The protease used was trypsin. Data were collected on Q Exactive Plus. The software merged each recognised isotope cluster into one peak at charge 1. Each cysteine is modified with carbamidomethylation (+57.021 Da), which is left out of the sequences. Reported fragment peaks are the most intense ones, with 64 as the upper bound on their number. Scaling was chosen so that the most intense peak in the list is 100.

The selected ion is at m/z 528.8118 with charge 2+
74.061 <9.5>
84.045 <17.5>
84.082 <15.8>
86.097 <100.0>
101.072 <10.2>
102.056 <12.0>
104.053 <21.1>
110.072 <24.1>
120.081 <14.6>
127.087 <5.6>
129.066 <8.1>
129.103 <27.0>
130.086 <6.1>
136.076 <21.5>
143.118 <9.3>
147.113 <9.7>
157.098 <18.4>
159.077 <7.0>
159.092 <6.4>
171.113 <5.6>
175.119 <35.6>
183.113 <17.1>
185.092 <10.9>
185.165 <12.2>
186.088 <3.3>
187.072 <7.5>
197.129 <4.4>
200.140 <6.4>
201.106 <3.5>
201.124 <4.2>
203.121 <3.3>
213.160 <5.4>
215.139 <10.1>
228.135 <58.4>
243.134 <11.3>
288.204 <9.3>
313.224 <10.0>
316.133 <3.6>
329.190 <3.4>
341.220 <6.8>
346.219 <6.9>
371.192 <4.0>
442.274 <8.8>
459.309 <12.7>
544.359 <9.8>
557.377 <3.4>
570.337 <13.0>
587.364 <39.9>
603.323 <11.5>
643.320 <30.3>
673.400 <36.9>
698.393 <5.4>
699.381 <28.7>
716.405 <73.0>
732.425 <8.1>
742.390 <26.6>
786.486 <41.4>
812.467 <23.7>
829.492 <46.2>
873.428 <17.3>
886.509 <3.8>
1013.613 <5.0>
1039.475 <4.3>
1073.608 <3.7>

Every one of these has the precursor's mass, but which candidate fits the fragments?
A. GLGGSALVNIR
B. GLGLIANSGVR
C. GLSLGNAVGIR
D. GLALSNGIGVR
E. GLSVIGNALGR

B - GLGLIANSGVR. Counting the matched b and y ions gives 6 for A, 8 for B, 4 for C, 4 for D and 3 for E.

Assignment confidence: secure
Labelled peaks: L/I immonium = 86.10, y7 = 716.41, b3 = 228.14, y8 = 829.49, y1 = 175.12, y7-NH3 = 699.38, y8-NH3 = 812.47, y6 = 603.32, a4 = 313.22, a2 = 143.12, b4 = 341.22, a3 = 200.14, b2 = 171.11, y7-H2O = 698.39, y9 = 886.51